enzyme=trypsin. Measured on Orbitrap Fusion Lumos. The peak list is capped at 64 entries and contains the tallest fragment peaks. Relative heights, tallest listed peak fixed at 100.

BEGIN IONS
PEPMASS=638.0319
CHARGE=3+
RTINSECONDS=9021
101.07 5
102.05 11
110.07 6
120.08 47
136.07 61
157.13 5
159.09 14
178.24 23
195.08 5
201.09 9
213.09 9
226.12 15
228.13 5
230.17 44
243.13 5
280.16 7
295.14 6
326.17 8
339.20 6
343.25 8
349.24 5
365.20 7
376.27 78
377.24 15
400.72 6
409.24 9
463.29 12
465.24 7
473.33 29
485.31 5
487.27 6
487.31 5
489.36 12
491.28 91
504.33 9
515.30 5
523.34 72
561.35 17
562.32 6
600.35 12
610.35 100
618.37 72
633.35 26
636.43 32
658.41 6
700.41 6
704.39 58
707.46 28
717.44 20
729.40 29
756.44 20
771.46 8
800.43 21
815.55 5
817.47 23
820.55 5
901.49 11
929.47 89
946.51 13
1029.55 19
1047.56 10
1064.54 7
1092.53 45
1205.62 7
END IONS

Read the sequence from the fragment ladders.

Precursor: m/z 638.0319; charge: 3+; neutral mass: 1911.074 Da.

Take water plus a proton (19.018) as the start and read the y series from the C-terminus:
y1 376.27: +357.25 = K(+229.16)
y2 523.34: +147.07 = F
y3 636.43: +113.09 = L/I
y4 707.46: +71.03 = A
y5 820.55: +113.09 = L/I
Between the last y ion and the whole peptide (MH+): 1091.53 = residues left unassigned

b series from the N-terminal end, starting value H+ (1.007):
b2 487.27: +486.26 = a gap that could be A + W, or C(+57.02) + P, or E + Q, after taking off the terminal +229.16
b3 600.35: +113.08 = L/I
b4 729.40: +129.05 = E
b5 800.43: +71.03 = A
b6 929.47: +129.04 = E
b7 1092.53: +163.06 = Y
b8 1205.62: +113.09 = L/I

Together the steps give (486.26 Da)LEAEYLALFK(tmt), with each open stretch written as its mass. Mass does not tell L from I, so L stands for either.

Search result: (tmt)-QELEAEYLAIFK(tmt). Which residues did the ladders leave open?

486.26 = (tmt)-QE (calculated 486.264)
Total: 1911.076 Da calculated, 1911.074 Da from the precursor.

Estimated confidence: secure
Identified fragments: 101.07 is immonium Q, 102.05 is immonium E, 120.08 is immonium F, 136.07 is immonium Y, 230.17 is whole tag, 376.27 is y1, 487.27 is b2, 523.34 is y2, 600.35 is b3, 636.43 is y3, 707.46 is y4, 729.40 is b4, 800.43 is b5, 820.55 is y5, 929.47 is b6, 1064.54 is a7, 1092.53 is b7, 1205.62 is b8